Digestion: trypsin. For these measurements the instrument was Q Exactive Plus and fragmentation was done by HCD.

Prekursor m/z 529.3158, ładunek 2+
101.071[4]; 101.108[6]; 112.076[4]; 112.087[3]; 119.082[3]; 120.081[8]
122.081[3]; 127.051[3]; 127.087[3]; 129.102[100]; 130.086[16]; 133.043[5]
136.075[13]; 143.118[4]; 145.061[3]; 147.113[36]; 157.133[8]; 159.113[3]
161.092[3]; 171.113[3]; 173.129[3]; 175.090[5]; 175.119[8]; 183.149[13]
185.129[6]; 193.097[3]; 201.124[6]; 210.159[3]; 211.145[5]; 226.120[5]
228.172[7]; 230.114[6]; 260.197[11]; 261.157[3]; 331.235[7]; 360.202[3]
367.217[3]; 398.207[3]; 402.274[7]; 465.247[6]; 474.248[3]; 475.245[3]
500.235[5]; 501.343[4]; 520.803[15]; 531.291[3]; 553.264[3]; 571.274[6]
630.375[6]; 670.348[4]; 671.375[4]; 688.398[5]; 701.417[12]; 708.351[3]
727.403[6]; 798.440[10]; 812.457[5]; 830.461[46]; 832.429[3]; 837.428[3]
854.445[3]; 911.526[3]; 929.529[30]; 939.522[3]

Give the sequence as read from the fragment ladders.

Since the precursor at m/z 529.3158 has charge 2+, its neutral mass is 1056.617 Da.

y ions, from the C-terminus, starting at water plus a proton (19.018):
y1 147.113: +128.095 = K
y2 260.197: +113.084 = L/I
y3 331.235: +71.038 = A
y4 402.274: +71.039 = A
y5 501.343: +99.069 = V
y6 630.375: +129.032 = E
y7 701.417: +71.042 = A
y8 830.461: +129.044 = E
y9 929.529: +99.068 = V
Delta (MH+ - last y): 128.10 = K

b ions in order from the N-terminus, measured from a proton (1.007):
b2 228.172: +227.165 = maybe K + V; order not shown
b ion 727.403: +499.231 = an open gap
b ion 798.440: +71.037 = A
b ion 911.526: +113.086 = L/I
The whole peptide (MH+ - H2O) lies 128.09 above the last b ion, matching K

So the match is KVEAEVAALK, and its mass works out to 1056.618 Da. Note that the steps do not separate L from I.

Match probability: 99%
Annotated peaks: y1 (147.113) | y2 (260.197) | y3 (331.235) | y4 (402.274) | y5 (501.343) | y6 (630.375) | y7 (701.417) | y8 (830.461) | y9 (929.529) | b2 (228.172) | b7 (727.403) | b8 (798.440) | b9 (911.526) | y1-H2O (129.102) | y1-NH3 (130.086) | y8-H2O (812.457) | b2-H2O (210.159) | b2-NH3 (211.145) | a1 (101.108) | precursor-NH3 2+ (520.803) | internal-VA-CO (143.118) | internal-AL-CO (157.133) | internal-VA (171.113) | internal-AL (185.129)